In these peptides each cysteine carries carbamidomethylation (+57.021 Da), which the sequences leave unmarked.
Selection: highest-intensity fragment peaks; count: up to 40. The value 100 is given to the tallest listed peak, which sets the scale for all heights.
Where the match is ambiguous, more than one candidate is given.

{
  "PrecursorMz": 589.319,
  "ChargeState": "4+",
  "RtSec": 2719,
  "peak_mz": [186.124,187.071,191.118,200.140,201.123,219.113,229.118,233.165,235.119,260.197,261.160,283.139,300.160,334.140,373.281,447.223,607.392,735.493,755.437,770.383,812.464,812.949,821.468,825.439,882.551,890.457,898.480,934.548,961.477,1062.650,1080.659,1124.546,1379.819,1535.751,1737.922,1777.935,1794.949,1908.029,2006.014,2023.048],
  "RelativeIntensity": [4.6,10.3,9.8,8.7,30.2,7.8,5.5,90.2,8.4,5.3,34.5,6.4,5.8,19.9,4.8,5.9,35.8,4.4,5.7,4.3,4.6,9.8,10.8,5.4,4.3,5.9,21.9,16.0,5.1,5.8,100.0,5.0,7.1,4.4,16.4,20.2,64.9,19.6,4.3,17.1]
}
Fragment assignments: 260.197 -> y2, 373.281 -> y3, 607.392 -> y5, 735.493 -> y6, 882.551 -> y7, 1080.659 -> y9, 1379.819 -> y12, 1737.922 -> y15, 1794.949 -> y16, 1908.029 -> y17, 2023.048 -> y18, 261.160 -> b2, 447.223 -> b4, 1062.650 -> y9-H2O, 1777.935 -> y16-NH3, 2006.014 -> y18-NH3, 233.165 -> a2, 186.124 -> GK internal, 187.071 -> AD internal, 191.118 -> FA-CO internal, 201.123 -> DL-CO internal, 219.113 -> FA internal, 229.118 -> DL internal, 235.119 -> PH internal, 334.140 -> FAD internal
Best candidate: LFADLGNDENGKPTFKPHLIK
Confidence in the match: very strong, 99%
Also possible: none in contention
Modified residues: none | Matched intensity: 82% | Backbone bonds with an ion: 12 of 20 | Neutral mass: 2353.247 Da

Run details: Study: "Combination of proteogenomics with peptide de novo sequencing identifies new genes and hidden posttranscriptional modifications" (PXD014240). The sample material stems from Sordaria macrospora. Experimental condition: strain: R19027 (wild type); genotype: wild type; genome: PRJNA391581; material: mycelium; time: 7 days; medium: BMM liquid medium; method: trypsin digestion, pH 8. The protease used was trypsin.